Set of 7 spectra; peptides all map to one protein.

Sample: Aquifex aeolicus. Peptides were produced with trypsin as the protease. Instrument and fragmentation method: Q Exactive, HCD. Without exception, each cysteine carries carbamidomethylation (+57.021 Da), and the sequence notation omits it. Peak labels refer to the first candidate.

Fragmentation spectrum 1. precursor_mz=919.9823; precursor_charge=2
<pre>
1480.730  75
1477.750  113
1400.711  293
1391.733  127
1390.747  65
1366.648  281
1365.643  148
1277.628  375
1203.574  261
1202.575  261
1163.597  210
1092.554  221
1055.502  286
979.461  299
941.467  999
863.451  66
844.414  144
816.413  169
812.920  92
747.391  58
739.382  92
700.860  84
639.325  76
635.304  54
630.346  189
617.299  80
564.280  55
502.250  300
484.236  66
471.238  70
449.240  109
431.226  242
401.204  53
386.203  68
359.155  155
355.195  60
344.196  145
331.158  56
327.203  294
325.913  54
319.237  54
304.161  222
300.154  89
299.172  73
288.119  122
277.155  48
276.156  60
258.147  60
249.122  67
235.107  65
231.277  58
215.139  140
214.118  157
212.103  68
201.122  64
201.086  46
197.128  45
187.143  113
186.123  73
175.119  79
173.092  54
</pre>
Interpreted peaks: 187.143 -> a2, 197.128 -> b2-H2O, 215.139 -> b2, 258.147 -> y2-H2O, 276.156 -> y2, 299.172 -> int(INA), 344.196 -> b3-H2O, 386.203 -> int(SINA), 431.226 -> b4-H2O, 449.240 -> b4, 484.236 -> y4-H2O, 502.250 -> y4, 630.346 -> y5, 639.325 -> y11^2, 739.382 -> y13^2, 747.391 -> b7, 812.920 -> y14^2, 816.413 -> y7, 863.451 -> y15^2, 979.461 -> y8, 1092.554 -> y9, 1163.597 -> y10, 1277.628 -> y11, 1390.747 -> y12, 1477.750 -> y13
Possible identities:
* ITFSINALYGEKPEEK: 99%
Apparently also in the isolation window: ATGEIYFNPPTNLDER, 2+, precursor 918.94. Ions: 173.092 -> b2, 175.119 -> y1, 304.161 -> y2, 359.155 -> b4, 635.304 -> b6, 844.414 -> y7, 941.467 -> y8, 1202.575 -> y10, 1365.643 -> y11

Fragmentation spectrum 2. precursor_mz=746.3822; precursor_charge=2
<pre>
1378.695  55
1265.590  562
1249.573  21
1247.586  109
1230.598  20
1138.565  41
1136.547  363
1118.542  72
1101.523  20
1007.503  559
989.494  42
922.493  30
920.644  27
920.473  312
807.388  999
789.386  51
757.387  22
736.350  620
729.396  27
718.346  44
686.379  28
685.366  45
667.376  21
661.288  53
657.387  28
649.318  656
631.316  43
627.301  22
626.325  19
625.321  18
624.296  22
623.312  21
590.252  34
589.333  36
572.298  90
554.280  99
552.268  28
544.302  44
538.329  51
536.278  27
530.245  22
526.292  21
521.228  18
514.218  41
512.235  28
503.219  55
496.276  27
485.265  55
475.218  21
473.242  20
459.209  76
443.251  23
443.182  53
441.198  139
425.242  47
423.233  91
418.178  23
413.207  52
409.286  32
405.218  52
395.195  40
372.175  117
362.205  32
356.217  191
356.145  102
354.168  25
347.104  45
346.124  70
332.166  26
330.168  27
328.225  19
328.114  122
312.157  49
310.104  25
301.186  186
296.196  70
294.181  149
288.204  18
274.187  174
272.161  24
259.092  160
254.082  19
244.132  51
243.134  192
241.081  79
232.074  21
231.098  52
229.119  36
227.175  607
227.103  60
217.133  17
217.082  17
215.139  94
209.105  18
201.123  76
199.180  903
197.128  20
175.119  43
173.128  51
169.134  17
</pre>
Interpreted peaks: 173.128 -> int(SI-CO), 199.180 -> a2, 201.123 -> int(SI), 215.139 -> int(LE-CO), 217.082 -> int(ES), 227.103 -> int(PE), 227.175 -> b2, 231.098 -> int(EE-CO), 241.081 -> int(EE-H2O), 243.134 -> int(LE), 259.092 -> int(EE), 272.161 -> int(SIA), 294.181 -> y2, 312.157 -> int(ESI-H2O), 328.114 -> int(EES-H2O), 328.225 -> a3, 330.168 -> int(ESI), 346.124 -> int(EES), 354.168 -> int(LEE-H2O), 356.145 -> int(PEE), 356.217 -> b3, 372.175 -> int(LEE), 395.195 -> y7-H2O^2, 405.218 -> y3-H2O, 459.209 -> int(LEES), 485.265 -> b4, 552.268 -> y4, 554.280 -> b5-H2O, 572.298 -> b5, 624.296 -> y11-H2O^2, 649.318 -> y5, 718.346 -> y6-H2O, 736.350 -> y6, 807.388 -> y7, 920.473 -> y8, 922.493 -> b9-H2O, 989.494 -> y9-H2O, 1007.503 -> y9, 1118.542 -> y10-H2O, 1136.547 -> y10, 1247.586 -> y11-H2O, 1265.590 -> y11
Possible identities:
* LLEESIASPEEFK: 99%

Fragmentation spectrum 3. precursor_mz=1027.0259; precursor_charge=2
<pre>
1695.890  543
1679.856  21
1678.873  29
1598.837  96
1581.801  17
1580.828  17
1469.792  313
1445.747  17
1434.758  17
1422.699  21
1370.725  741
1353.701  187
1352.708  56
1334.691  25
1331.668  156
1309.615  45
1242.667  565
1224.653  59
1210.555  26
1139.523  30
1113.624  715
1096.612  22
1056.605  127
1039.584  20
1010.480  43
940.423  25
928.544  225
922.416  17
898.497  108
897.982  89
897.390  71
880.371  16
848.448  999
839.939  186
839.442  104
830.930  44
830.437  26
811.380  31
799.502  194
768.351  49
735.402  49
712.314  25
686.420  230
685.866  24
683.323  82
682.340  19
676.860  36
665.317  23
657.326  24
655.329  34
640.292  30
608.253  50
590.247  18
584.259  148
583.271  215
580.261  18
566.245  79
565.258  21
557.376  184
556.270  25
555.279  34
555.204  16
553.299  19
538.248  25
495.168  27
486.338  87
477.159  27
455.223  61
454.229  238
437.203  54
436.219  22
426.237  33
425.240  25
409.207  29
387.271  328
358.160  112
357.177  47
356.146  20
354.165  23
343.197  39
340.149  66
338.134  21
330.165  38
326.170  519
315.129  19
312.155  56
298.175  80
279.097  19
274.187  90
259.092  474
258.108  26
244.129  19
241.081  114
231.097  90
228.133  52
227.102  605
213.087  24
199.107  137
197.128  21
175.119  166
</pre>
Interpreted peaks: 175.119 -> y1, 197.128 -> int(VP), 199.107 -> int(PE-CO), 227.102 -> int(PE), 228.133 -> int(VQ), 231.097 -> a2, 241.081 -> b2-H2O, 258.108 -> int(QE), 259.092 -> b2, 274.187 -> y2, 315.129 -> int(QEG), 326.170 -> int(EVP), 330.165 -> a3, 340.149 -> b3-H2O, 357.177 -> int(EVQ), 358.160 -> b3, 387.271 -> y3, 425.240 -> int(VPEV), 437.203 -> b4-H2O, 454.229 -> int(PEVQ), 486.338 -> y4, 557.376 -> y5, 566.245 -> b5-H2O, 583.271 -> int(PEVQE), 584.259 -> b5, 640.292 -> int(PEVQEG), 655.329 -> a6, 665.317 -> b6-H2O, 676.860 -> y12-H2O^2, 683.323 -> b6, 685.866 -> y12^2, 686.420 -> y6, 735.402 -> y13^2, 799.502 -> y7, 811.380 -> b7, 839.442 -> y15-H2O^2, 839.939 -> y15-NH3^2, 848.448 -> y15^2, 897.982 -> y16^2, 922.416 -> b8-H2O, 928.544 -> y8, 940.423 -> b8, 1039.584 -> y9-NH3, 1056.605 -> y9, 1113.624 -> y10, 1224.653 -> y11-H2O, 1242.667 -> y11, 1352.708 -> y12-H2O, 1353.701 -> y12-NH3, 1370.725 -> y12, 1469.792 -> y13, 1580.828 -> y14-H2O, 1581.801 -> y14-NH3, 1598.837 -> y14, 1678.873 -> y15-NH3, 1695.890 -> y15
Possible identities:
* EEVPEVQEGQEIEAVLVR: 99%

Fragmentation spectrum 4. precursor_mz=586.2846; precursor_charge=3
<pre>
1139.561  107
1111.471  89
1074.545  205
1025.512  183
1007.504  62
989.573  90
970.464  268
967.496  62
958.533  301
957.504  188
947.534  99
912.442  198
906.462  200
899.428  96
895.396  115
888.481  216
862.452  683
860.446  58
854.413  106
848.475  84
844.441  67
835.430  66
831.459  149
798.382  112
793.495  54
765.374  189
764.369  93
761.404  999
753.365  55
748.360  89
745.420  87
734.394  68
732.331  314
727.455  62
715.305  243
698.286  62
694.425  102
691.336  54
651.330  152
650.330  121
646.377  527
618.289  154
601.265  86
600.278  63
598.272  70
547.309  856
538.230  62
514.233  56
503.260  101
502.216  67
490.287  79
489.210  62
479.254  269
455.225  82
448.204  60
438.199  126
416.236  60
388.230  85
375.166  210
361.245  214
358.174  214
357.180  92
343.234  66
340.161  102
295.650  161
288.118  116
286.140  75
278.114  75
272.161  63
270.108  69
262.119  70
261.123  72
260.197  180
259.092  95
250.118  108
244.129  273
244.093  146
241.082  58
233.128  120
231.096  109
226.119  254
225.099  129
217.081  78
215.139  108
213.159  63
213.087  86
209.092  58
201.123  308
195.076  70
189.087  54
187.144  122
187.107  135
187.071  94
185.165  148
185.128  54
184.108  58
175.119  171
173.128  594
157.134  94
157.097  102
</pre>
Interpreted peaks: 157.097 -> int(VG), 187.071 -> int(GE), 187.144 -> int(TL-CO), 189.087 -> int(TD-CO), 213.087 -> int(ET-H2O), 215.139 -> int(TL), 217.081 -> int(TD), 226.119 -> b2-H2O, 231.096 -> int(ET), 233.128 -> int(PY-CO), 244.129 -> b2, 250.118 -> int(YN-CO), 260.197 -> y2, 261.123 -> int(PY), 270.108 -> int(GET-H2O), 278.114 -> int(YN), 286.140 -> int(VGE), 288.118 -> int(GET), 340.161 -> b3-H2O, 343.234 -> y3-H2O, 358.174 -> b3, 361.245 -> y3, 375.166 -> int(NPY), 438.199 -> b4-NH3, 448.204 -> b7^2, 455.225 -> b4, 489.210 -> int(NPYN), 490.287 -> y4, 503.260 -> int(KNPY), 538.230 -> int(PYNY), 547.309 -> y5, 600.278 -> b5-H2O, 601.265 -> b5-NH3, 618.289 -> b5, 646.377 -> y6, 691.336 -> y12-H2O^2, 715.305 -> b6-NH3, 732.331 -> b6, 748.360 -> y13-H2O^2, 761.404 -> y7, 844.441 -> y8-H2O, 862.452 -> y8, 895.396 -> b7, 1007.504 -> y9-H2O, 1025.512 -> y9, 1111.471 -> b9, 1139.561 -> y10
Possible identities:
* DKNPYNYTDVGETLK: 99%

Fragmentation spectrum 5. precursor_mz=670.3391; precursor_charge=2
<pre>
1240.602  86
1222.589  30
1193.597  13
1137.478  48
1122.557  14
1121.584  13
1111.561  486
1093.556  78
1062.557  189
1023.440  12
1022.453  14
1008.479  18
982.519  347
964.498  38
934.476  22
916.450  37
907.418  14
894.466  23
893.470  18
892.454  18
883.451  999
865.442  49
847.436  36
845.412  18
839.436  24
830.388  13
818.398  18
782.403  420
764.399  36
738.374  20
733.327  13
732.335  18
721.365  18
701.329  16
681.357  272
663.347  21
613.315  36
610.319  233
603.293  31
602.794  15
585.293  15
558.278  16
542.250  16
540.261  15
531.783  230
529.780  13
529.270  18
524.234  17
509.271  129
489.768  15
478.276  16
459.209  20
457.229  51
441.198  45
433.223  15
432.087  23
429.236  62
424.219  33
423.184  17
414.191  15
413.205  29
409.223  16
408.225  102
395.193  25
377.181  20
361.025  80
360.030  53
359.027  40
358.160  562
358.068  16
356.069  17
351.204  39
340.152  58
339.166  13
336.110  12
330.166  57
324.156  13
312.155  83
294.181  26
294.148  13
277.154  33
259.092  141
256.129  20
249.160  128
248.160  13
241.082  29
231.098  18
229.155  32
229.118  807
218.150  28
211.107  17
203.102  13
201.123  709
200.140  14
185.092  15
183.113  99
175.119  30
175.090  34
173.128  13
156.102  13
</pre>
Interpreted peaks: 185.092 -> int(TT-H2O), 201.123 -> a2, 203.102 -> int(TT), 211.107 -> b2-H2O, 229.118 -> b2, 231.098 -> int(EE-CO), 241.082 -> int(EE-H2O), 259.092 -> int(EE), 277.154 -> y2-NH3, 294.181 -> y2, 330.166 -> a3, 340.152 -> b3-H2O, 351.204 -> y3, 358.160 -> b3, 408.225 -> y4, 429.236 -> a4, 433.223 -> y9-H2O^2, 457.229 -> b4, 459.209 -> int(EEVT), 509.271 -> y5, 540.261 -> b5-H2O, 558.278 -> b5, 610.319 -> y6, 663.347 -> y7-H2O, 681.357 -> y7, 764.399 -> y8-H2O, 782.403 -> y8, 865.442 -> y9-H2O, 883.451 -> y9, 982.519 -> y10, 1093.556 -> y11-H2O, 1111.561 -> y11, 1222.589 -> y12-H2O, 1240.602 -> y12
Possible identities:
* VEEVTTATTGGFK: 99%

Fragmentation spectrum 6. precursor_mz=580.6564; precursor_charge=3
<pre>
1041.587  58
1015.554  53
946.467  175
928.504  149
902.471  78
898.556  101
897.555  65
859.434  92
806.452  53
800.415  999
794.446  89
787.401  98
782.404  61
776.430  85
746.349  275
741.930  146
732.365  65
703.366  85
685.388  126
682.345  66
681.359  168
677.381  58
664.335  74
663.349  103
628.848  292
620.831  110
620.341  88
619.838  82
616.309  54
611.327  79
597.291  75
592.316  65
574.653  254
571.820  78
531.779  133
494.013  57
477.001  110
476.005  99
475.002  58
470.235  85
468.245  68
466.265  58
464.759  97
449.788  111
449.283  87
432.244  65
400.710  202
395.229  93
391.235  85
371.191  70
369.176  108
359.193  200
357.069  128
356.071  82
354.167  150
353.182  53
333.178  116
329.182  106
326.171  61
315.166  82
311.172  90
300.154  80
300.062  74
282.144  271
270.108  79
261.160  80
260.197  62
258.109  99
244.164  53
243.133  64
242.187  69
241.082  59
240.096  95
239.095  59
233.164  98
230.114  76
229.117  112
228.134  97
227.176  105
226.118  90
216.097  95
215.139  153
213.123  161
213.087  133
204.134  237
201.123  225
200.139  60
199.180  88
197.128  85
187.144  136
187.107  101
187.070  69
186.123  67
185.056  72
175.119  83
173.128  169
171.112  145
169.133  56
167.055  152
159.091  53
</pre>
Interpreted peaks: 186.123 -> y2-H2O, 187.107 -> y2-NH3, 204.134 -> y2, 230.114 -> a2, 240.096 -> b2-H2O, 241.082 -> b2-NH3, 258.109 -> b2, 270.108 -> int(PGD), 311.172 -> int(LNT-H2O), 315.166 -> y3-H2O, 329.182 -> int(LNT), 333.178 -> y3, 353.182 -> b3-H2O, 354.167 -> b3-NH3, 369.176 -> int(PGDV), 371.191 -> b3, 400.710 -> y8^2, 432.244 -> y4, 464.759 -> y9^2, 466.265 -> b4-H2O, 468.245 -> int(PGDVV), 571.820 -> y11^2, 574.653 -> parent-H2O^3, 597.291 -> int(PGDVVE), 619.838 -> y12-H2O^2, 620.341 -> y12-NH3^2, 628.848 -> y12^2, 681.359 -> b6-H2O, 682.345 -> b6-NH3, 685.388 -> y13^2, 703.366 -> y7, 741.930 -> y14^2, 782.404 -> y8-H2O, 794.446 -> b7-H2O, 800.415 -> y8, 806.452 -> y15^2, 928.504 -> y9, 1041.587 -> y10
Possible identities:
* QELLNTLKPGDVVEGK: 99%

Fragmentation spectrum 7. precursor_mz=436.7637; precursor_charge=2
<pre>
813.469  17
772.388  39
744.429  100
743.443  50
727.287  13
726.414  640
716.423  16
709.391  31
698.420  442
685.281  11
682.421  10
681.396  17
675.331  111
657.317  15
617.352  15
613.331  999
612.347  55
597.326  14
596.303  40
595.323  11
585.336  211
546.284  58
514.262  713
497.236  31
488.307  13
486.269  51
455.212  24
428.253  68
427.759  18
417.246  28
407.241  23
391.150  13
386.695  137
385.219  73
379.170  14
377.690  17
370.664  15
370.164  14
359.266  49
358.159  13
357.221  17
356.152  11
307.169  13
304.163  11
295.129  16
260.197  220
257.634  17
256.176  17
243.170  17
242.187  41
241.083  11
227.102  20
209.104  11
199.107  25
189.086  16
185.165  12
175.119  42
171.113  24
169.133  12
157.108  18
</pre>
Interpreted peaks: 242.187 -> y2-H2O, 243.170 -> y2-NH3, 256.176 -> b2, 257.634 -> b4^2, 260.197 -> y2, 307.169 -> b5^2, 357.221 -> a3, 358.159 -> int(VEE), 359.266 -> y3, 385.219 -> b3, 427.759 -> parent-H2O^2, 428.253 -> parent-NH3^2, 486.269 -> a4, 488.307 -> y4, 497.236 -> b4-NH3, 514.262 -> b4, 585.336 -> a5, 595.323 -> b5-H2O, 596.303 -> b5-NH3, 613.331 -> b5, 617.352 -> y5, 698.420 -> a6, 709.391 -> b6-NH3, 716.423 -> y6, 726.414 -> b6
Possible identities:
* RVEEVLK: 99%

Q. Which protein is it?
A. Small ribosomal subunit protein bS1 (rpsA, O67462).

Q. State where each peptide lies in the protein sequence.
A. LLEESIASPEEFK (7-19), EEVPEVQEGQEIEAVLVR (51-68), QELLNTLKPGDVVEGK (173-188), DKNPYNYTDVGETLK (220-234), RVEEVLK (390-396), ITFSINALYGEKPEEK (493-508), VEEVTTATTGGFK (512-524).

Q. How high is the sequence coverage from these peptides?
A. Covered: 98 of 535 residues = 18%.